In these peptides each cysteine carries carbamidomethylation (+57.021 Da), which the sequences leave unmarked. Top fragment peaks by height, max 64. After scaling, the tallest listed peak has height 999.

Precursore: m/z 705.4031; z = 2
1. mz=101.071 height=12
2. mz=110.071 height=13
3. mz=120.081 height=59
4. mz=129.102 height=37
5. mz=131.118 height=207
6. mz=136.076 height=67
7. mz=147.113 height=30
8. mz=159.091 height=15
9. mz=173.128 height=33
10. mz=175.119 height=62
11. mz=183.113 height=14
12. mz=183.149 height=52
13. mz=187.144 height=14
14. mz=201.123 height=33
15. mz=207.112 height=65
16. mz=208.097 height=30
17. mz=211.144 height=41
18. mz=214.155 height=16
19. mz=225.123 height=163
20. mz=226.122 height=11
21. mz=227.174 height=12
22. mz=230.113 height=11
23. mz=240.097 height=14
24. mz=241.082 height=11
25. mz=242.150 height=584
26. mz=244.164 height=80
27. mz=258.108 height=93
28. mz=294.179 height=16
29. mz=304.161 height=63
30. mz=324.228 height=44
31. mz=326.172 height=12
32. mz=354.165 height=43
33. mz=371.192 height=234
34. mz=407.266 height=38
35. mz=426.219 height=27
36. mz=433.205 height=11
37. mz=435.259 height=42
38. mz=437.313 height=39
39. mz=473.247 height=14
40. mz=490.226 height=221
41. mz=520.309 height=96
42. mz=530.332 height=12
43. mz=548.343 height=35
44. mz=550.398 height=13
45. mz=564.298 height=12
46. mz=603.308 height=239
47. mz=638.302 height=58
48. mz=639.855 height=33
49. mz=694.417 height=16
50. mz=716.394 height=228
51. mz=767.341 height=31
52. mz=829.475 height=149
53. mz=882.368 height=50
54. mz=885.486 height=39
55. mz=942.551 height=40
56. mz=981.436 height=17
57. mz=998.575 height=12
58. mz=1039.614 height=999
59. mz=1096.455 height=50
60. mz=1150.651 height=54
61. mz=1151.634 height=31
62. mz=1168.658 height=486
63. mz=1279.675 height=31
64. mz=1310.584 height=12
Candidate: LQEPILLLGEER, probability 0.99
Modifications: none
Chemical formula: C63H108N16O20
Share of listed intensity explained: 78%
Bonds covered: 10 of 11
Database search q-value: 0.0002
Residues whose order the peaks leave open: L1-Q2
Annotation:
mz,ion
175.119,y1
304.161,y2
433.205,y3
490.226,y4
603.308,y5
716.394,y6
829.475,y7
942.551,y8
1039.614,y9
520.309,y9^2+
1168.658,y10
242.150,b2
371.192,b3
694.417,b6
1150.651,y10-H2O
1151.634,y10-NH3
1279.675,y11-NH3
639.855,y11-H2O^2+
225.123,b2-NH3
354.165,b3-NH3
564.298,b5-NH3
214.155,a2
183.149,int. PI-CO
211.144,int. PI
227.174,int. IL
230.113,int. QE-CO
240.097,int. QE-H2O
258.108,int. QE
324.228,int. PIL
437.313,int. PILL
550.398,int. PILLL
101.071,imm Q

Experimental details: Conditions of this sample: material: salivary glands (mature females); extract: soluble protein, trypsin digest. Cleaved with trypsin. The data come from Q Exactive Plus.